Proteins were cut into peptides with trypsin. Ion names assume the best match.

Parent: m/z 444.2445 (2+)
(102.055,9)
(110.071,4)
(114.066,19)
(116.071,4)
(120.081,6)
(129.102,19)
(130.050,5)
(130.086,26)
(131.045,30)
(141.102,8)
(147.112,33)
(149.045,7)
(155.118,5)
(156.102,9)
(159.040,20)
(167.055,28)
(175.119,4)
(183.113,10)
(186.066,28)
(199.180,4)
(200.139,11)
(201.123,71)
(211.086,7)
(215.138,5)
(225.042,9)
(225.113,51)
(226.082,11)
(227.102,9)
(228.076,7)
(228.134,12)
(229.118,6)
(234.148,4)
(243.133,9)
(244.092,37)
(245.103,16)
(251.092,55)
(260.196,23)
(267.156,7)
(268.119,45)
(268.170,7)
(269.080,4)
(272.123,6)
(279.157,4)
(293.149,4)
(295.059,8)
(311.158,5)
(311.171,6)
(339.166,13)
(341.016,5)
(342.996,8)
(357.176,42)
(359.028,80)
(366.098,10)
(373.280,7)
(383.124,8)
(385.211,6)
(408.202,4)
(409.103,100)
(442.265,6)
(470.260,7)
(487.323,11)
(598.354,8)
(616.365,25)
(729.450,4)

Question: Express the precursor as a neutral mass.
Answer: 886.474 Da = 2 × (m/z − 1.00728).

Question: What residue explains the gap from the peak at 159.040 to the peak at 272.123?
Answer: With a residue mass of 113.084, leucine or isoleucine (L/I) matches the gap of 113.083.

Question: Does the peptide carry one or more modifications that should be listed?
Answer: Yes, report carbamylation on the N-terminus.

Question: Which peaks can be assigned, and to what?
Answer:
147.112  y1
260.196  y2
373.280  y3
487.323  y4
616.365  y5
729.450  y6
159.040  b1
272.123  b2
129.102  y1-H2O
130.086  y1-NH3
598.354  y5-H2O
131.045  a1
102.055  immonium E

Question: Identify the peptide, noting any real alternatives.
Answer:
1) (carb)-DIENLIK (fairly confident)

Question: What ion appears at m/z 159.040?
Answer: m/z 159.040 corresponds to b1, i.e. the first residue (D), charge 1+.

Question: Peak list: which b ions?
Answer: b1 and b2.